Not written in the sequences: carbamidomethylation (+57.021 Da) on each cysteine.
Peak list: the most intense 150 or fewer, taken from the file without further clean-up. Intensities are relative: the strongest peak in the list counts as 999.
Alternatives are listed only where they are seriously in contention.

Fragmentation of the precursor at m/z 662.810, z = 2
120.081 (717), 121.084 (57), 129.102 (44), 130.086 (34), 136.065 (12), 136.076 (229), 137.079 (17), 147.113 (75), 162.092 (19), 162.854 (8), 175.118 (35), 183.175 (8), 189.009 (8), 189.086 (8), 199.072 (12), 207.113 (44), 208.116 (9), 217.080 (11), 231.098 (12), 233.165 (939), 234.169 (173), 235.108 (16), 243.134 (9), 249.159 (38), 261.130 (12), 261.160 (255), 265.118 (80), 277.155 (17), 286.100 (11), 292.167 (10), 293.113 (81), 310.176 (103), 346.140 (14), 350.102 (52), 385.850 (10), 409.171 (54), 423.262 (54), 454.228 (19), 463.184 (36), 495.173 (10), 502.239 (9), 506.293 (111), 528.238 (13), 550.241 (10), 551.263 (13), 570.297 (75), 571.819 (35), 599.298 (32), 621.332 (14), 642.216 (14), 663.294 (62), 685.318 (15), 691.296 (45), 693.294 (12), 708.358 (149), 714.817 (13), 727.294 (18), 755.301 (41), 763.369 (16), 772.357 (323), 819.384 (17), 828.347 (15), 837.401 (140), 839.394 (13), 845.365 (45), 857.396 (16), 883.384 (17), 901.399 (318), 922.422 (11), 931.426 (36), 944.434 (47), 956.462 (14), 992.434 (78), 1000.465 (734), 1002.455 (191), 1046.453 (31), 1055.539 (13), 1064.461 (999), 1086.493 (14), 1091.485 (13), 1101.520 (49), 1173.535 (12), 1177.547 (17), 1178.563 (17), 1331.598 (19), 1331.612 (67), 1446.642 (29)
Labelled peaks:
  147.11 y1 +K
  310.18 y2 +Y
  423.26 y3 +L
  570.30 y4 +M[Oxidation]
  685.32 y5 +D
  772.36 y6 +S
  901.40 y7 +E
  1064.46 y8 +Y
  1177.55 y9 +I
  261.16 b2 +FI
  129.10 y1-H2O
  130.09 y1-NH3
  292.17 y2-H2O
  708.36 y6-CH4SO
  837.40 y7-CH4SO
  883.38 y7-H2O
  1000.47 y8-CH4SO
  1046.45 y8-H2O
  233.17 a2
  249.16 int. IY-CO
  261.13 int. M[Oxidation]L
  265.12 int. YE-CO
  277.16 int. IY
  293.11 int. YE
  350.10 int. SDM[Oxidation]
  463.18 int. SDM[Oxidation]L
  495.17 int. YESD
  120.08 imm(F)
  136.08 imm(Y)
  121.08 imm(F) isotope
  137.08 imm(Y) isotope
  234.17 a2 isotope
Matches:
1. FIYESDM[Oxidation]LYK (almost certain)
Modified residues: oxidation on M7
Chemical formula: C62H89N11O19S
Theoretical neutral mass: 1323.6057 Da
Cleavages seen: 9 of 9
Taxon: Trichoplusia ni
Order taken from the database: none

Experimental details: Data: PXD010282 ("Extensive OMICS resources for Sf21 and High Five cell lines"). The study's record names Spodoptera frugiperda and Trichoplusia ni. Recorded for this sample: strain: High Five; material: cells; extract: tryptic peptides, high pH reversed-phase prefractionated; method: MaxQuant Andromeda peak list, HCD FTMS. Proteolytic enzyme: trypsin. Fragments with a clear isotope pattern were recalculated as singly charged ions.